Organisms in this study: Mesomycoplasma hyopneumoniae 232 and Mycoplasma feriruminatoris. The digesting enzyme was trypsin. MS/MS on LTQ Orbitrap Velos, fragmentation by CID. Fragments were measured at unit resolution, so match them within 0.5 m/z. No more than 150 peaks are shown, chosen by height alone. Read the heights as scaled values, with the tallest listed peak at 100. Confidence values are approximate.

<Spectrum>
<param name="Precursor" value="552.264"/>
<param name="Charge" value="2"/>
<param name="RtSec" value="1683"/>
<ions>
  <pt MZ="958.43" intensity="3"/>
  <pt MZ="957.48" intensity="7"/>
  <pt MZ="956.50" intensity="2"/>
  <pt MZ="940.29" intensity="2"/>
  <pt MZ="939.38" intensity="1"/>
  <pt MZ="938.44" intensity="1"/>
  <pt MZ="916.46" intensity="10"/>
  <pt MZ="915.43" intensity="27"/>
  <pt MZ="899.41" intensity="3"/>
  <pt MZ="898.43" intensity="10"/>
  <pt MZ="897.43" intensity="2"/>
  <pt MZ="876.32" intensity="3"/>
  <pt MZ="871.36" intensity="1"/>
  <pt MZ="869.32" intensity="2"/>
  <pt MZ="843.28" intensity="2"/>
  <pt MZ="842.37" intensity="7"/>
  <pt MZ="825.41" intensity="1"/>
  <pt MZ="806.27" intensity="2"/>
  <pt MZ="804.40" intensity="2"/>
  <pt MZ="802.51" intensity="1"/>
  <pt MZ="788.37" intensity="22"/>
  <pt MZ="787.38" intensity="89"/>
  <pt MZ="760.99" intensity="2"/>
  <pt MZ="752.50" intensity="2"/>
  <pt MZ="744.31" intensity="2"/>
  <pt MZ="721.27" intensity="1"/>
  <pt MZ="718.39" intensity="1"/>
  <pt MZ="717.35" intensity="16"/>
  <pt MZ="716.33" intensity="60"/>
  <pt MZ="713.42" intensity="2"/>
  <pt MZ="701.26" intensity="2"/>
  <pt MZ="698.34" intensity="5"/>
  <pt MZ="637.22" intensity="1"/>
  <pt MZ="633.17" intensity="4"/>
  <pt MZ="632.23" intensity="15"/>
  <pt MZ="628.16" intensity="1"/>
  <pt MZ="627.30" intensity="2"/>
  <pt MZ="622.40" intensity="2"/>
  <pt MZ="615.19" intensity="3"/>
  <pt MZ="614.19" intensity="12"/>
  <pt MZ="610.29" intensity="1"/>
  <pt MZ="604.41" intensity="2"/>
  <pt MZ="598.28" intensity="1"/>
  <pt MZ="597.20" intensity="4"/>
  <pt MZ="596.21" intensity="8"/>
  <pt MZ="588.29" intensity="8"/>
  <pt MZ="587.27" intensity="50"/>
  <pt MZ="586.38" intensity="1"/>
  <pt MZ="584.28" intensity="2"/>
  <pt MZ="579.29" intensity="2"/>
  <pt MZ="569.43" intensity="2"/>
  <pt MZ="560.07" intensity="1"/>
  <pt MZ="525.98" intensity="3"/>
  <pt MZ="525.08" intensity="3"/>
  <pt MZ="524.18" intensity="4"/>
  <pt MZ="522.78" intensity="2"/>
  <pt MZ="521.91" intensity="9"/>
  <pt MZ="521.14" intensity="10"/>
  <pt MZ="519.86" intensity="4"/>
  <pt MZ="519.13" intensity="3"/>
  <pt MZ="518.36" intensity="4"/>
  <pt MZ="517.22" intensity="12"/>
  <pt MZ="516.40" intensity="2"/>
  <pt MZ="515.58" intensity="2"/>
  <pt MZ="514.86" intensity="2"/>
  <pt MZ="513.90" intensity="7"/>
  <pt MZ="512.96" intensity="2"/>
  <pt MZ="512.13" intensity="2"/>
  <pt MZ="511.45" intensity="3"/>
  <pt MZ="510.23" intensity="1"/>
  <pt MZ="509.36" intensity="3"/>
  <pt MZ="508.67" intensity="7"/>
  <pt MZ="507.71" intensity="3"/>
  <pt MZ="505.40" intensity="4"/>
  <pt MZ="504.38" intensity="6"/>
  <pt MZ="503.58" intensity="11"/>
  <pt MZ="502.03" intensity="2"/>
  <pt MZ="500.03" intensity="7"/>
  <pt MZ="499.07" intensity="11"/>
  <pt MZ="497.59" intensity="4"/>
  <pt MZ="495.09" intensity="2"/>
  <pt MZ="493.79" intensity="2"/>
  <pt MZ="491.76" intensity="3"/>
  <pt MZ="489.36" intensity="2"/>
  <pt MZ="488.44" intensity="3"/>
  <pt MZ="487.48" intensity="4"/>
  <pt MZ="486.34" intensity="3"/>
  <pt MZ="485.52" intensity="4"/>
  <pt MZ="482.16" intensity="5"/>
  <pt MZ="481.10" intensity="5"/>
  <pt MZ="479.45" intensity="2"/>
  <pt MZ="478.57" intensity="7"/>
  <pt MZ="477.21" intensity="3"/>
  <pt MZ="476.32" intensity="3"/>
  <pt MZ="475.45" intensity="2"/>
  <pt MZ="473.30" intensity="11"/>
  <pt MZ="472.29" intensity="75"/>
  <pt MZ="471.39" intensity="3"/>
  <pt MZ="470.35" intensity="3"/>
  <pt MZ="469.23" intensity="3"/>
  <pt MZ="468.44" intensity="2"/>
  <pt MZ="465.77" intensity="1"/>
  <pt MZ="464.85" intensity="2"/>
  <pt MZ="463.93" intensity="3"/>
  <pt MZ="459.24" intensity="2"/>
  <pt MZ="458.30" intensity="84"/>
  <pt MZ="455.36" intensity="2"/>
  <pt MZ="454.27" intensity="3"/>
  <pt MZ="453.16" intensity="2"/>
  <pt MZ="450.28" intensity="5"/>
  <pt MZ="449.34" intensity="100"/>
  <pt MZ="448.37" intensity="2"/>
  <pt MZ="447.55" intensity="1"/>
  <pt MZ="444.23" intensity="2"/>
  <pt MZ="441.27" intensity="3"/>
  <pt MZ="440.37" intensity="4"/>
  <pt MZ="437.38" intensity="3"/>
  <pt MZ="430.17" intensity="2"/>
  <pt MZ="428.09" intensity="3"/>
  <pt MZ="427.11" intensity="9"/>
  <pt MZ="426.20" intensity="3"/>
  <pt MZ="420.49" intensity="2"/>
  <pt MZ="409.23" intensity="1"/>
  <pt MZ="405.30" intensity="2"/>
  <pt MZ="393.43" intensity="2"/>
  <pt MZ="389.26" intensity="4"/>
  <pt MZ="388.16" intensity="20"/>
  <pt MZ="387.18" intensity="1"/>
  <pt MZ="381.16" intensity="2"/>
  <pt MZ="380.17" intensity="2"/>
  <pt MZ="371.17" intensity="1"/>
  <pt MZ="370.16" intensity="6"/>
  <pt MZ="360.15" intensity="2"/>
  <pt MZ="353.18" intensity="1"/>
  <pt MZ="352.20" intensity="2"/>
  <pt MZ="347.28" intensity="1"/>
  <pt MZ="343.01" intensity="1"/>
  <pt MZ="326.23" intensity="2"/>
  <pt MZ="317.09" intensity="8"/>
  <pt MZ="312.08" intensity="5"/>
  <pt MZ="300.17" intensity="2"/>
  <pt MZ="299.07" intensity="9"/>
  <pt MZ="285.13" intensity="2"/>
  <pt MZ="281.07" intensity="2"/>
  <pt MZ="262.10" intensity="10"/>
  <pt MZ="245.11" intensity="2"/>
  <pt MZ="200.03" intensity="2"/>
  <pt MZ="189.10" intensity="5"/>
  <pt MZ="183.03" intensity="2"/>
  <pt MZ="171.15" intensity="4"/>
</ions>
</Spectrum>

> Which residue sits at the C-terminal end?
The residue is lysine (K).

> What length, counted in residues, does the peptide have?
The peptide is 10 residues long.

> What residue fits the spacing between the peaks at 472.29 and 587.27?
The gap comes to 114.98. The residue that fits is aspartate (D), residue mass 115.03.

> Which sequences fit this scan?
STQAEDPIDK
Conf.: confident, 99%

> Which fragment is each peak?
171.15: b2-H2O
189.10: b2
245.11: y2-NH3
262.10: y2
299.07: b3-H2O
317.09: b3
370.16: b4-H2O
388.16: b4
389.26: b4 13C
449.34: y8-H2O++
454.27: y4-H2O
458.30: y8++
472.29: y4
473.30: y4 13C
517.22: b5
518.36: b5 13C
587.27: y5
588.29: y5 13C
614.19: b6-H2O
632.23: b6
633.17: b6 13C
698.34: y6-H2O
716.33: y6
717.35: y6 13C
787.38: y7
788.37: y7 13C
842.37: b8
843.28: b8 13C
898.43: y8-NH3
899.41: y8-NH3 13C
915.43: y8
916.46: y8 13C
957.48: b9
958.43: b9 13C